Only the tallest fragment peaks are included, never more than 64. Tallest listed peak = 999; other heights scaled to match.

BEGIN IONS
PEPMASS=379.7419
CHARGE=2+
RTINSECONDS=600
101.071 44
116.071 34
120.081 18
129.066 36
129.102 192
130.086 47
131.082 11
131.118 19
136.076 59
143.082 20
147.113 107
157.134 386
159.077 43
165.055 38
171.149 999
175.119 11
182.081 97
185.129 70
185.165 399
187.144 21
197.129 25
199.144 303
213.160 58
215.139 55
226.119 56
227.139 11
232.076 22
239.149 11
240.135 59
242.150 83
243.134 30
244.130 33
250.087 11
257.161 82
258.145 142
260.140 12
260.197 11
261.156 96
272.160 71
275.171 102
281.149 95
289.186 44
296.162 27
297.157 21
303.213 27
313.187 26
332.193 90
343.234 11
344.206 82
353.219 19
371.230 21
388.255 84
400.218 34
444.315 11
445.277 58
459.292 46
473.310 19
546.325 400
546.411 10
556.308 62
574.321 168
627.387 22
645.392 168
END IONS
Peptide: IVSALQK
Confidence in the match: 99%
Runners-up: n/a
PTMs: none
Calculated mass: 757.4698 Da
Error: -0.7 ppm
Matched intensity: 38%
Bonds covered: 6 of 6
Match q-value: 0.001
Measured neutral mass: 757.469 Da
Order taken from the database: none
Fragment assignments: y5 (546.325); a2 (185.165); y1-H2O (129.102); y6 (645.392); y2-NH3 (258.145); y1 (147.113); y2 (275.171); y3 (388.255); y2-H2O (257.161); int(SAL) (272.160); b2 (213.160); y1-NH3 (130.086); y4 (459.292); immonium Q (101.071); int(SALQ) (400.218); int(ALQ) (313.187); y6-H2O (627.387); b4 (371.230); b4-H2O (353.219); a4 (343.234)

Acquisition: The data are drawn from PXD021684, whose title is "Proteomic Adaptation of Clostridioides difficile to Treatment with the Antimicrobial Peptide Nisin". Origin (species): Clostridioides difficile 630. The sample: strain: 630Δerm; genotype: wild type; material: cells; medium: brain heart infusion; treatment: none (control, before nisin); time: 0 min; extract: membrane fraction; method: Q Exactive, top10 DDA. The protein sample was treated with trypsin for digestion. Fragmentation type: HCD.